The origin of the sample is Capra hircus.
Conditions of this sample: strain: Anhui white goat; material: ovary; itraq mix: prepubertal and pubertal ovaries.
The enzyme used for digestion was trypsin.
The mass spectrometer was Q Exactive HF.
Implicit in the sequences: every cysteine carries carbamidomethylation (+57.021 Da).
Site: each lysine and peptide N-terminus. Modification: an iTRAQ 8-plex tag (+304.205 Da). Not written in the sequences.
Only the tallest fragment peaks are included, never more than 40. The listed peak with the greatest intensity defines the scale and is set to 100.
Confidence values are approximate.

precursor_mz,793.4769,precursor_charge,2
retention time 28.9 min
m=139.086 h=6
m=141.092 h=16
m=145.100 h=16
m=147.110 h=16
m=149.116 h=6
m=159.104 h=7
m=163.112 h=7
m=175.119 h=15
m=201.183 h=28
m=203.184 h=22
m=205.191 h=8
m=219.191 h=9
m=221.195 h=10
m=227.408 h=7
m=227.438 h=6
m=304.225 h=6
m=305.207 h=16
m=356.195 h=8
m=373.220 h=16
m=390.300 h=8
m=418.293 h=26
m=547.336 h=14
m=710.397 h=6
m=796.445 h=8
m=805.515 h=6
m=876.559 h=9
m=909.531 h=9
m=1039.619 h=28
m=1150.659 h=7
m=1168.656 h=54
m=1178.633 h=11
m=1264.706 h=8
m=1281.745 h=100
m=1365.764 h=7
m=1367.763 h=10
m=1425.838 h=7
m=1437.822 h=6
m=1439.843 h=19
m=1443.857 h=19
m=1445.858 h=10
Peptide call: IEYAKPTR - 0.99
Modifications: only the fixed ones | Chemical formula: C58[13C]14H120N18[15N]2O19 | Intensity explained: 34% | Backbone bonds with an ion: 6 of 7 | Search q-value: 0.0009 | Neutral mass: 1584.939 Da | Order taken from the database: P6-T7
Fragment annotation:
m=139.086 h=6 (unassigned)
m=141.092 h=16 (unassigned)
m=145.100 h=16 (unassigned)
m=147.110 h=16 (unassigned)
m=149.116 h=6 (unassigned)
m=159.104 h=7 (unassigned)
m=163.112 h=7 (unassigned)
m=175.119 h=15 (y1)
m=201.183 h=28 (unassigned)
m=203.184 h=22 (unassigned)
m=205.191 h=8 (unassigned)
m=219.191 h=9 (unassigned)
m=221.195 h=10 (unassigned)
m=227.408 h=7 (unassigned)
m=227.438 h=6 (unassigned)
m=304.225 h=6 (unassigned)
m=305.207 h=16 (unassigned)
m=356.195 h=8 (y3-NH3)
m=373.220 h=16 (y3)
m=390.300 h=8 (a1)
m=418.293 h=26 (b1)
m=547.336 h=14 (b2)
m=710.397 h=6 (b3)
m=796.445 h=8 (internal-EYAK)
m=805.515 h=6 (y4)
m=876.559 h=9 (y5)
m=909.531 h=9 (unassigned)
m=1039.619 h=28 (y6)
m=1150.659 h=7 (y7-H2O)
m=1168.656 h=54 (y7)
m=1178.633 h=11 (unassigned)
m=1264.706 h=8 (unassigned)
m=1281.745 h=100 (unassigned)
m=1365.764 h=7 (unassigned)
m=1367.763 h=10 (unassigned)
m=1425.838 h=7 (unassigned)
m=1437.822 h=6 (unassigned)
m=1439.843 h=19 (unassigned)
m=1443.857 h=19 (unassigned)
m=1445.858 h=10 (unassigned)